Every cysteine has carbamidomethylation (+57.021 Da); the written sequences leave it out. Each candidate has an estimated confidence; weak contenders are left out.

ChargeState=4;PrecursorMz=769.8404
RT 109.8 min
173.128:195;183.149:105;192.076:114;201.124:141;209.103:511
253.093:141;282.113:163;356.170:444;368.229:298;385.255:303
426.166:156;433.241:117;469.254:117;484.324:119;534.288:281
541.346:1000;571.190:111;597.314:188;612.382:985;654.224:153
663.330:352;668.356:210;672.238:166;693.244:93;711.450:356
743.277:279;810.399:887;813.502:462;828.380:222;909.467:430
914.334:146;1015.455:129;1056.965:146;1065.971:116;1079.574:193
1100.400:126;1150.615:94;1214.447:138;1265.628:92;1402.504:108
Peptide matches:
1. HDTGCTAGGGADNMGVFYDAGLVFETNTAK (confidence 99%)
Theoretical neutral mass: 3075.3338 Da | Precursor mass error: -0.4 ppm | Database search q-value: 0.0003 | Precursor neutral mass: 3075.332 Da | Residues the ladder does not order: H1-D2, T3-C5, A11-D12, M14-G15, V16-Y18, G21-L22, N27-K30
Fragment ions: 433.241 [y4]; 534.288 [y5]; 663.330 [y6]; 810.399 [y7]; 909.467 [y8]; 1079.574 [y10]; 1150.615 [y11]; 1265.628 [y12]; 253.093 [b2]; 571.190 [b5]; 672.238 [b6]; 743.277 [b7]; 914.334 [b10]; 1100.400 [b12]; 1214.447 [b13]; 1402.504 [b15]; 201.124 [y2-NH3]; 654.224 [b6-H2O]; 693.244 [b15-NH3(2+)]; 426.166 [FYD internal]

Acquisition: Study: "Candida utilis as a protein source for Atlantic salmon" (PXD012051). In terms of species, the sample is from Salmo salar. Sample conditions: material: blood plasma. Proteins were cut into peptides with trypsin. Mass spectrometer used: Q Exactive.